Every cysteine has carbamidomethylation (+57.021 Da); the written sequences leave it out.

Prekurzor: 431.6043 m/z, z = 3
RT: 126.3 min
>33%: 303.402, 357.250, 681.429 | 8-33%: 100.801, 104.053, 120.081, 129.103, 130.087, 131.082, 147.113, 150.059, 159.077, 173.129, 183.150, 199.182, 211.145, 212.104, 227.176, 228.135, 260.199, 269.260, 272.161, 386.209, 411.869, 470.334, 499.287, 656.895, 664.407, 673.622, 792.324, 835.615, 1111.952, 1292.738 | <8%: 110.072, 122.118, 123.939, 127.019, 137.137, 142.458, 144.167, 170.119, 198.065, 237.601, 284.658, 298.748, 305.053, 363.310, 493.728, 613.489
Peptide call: SALINLPNIPLK
Chance of being right: 0.99
Runners-up: none in contention
Modified residues: none
Formula: C60H105N15O16
Precursor mass error: +3.6 ppm
Explained intensity: 35%
Cleavages seen: 8 of 11
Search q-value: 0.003
Neutral mass: 1291.791 Da
Residues whose order the peaks leave open: S1-A2, I4-N5, P7-N8
Fragment annotation:
y1	147.113
y2	260.199
y3	357.250
y4	470.334
y6	681.429
b2	159.077
b3	272.161
b5	499.287
y1-H2O	129.103
y1-NH3	130.087
y6-NH3	664.407
a2	131.082

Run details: Organism: Drosophila melanogaster. Digestion: trypsin. The data were collected using HCD fragmentation.